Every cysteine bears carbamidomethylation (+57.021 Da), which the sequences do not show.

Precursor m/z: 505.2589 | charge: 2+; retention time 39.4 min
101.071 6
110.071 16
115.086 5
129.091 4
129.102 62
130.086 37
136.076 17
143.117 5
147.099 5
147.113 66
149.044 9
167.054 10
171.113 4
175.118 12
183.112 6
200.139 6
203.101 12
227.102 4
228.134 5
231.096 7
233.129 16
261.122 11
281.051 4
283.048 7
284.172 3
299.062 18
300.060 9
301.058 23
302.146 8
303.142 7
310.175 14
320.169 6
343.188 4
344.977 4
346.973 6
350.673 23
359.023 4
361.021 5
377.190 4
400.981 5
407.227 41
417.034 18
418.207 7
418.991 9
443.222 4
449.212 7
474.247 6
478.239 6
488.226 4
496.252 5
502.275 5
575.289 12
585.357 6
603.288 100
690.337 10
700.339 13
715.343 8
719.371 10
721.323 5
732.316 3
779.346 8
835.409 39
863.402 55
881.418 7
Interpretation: YRGPEPYK (confident, 99%)
Chemical formula: C47H68N12O13 | Mass error: +0.4 ppm | Bond coverage: 6 of 7 | Neutral mass: 1008.503 Da | Termini: one end was not made by the enzyme | Residues the ladder does not order: Y1-R2
Annotation: b5 = 603.288, y1 = 147.113, y1-H2O = 129.102, b7 = 863.402, y3 = 407.227, a7 = 835.409, y1-NH3 = 130.086, b6^2+ = 350.673, immonium Y = 136.076, int PY-CO = 233.129, y2 = 310.175, b6 = 700.339, a5 = 575.289, int PY = 261.122, y6 = 690.337, b5^2+ = 302.146, b2-NH3 = 303.142, b4 = 474.247, b2 = 320.169, parent-H2O^2+ = 496.252, b3 = 377.190, int PE = 227.102

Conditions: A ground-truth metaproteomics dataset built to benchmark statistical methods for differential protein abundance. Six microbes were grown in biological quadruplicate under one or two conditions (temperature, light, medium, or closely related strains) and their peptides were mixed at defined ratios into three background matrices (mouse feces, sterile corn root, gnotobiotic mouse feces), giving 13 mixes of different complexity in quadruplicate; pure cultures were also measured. Cleavage enzyme: trypsin. The instrument in this experiment was Orbitrap Exploris 480; ions were fragmented by HCD.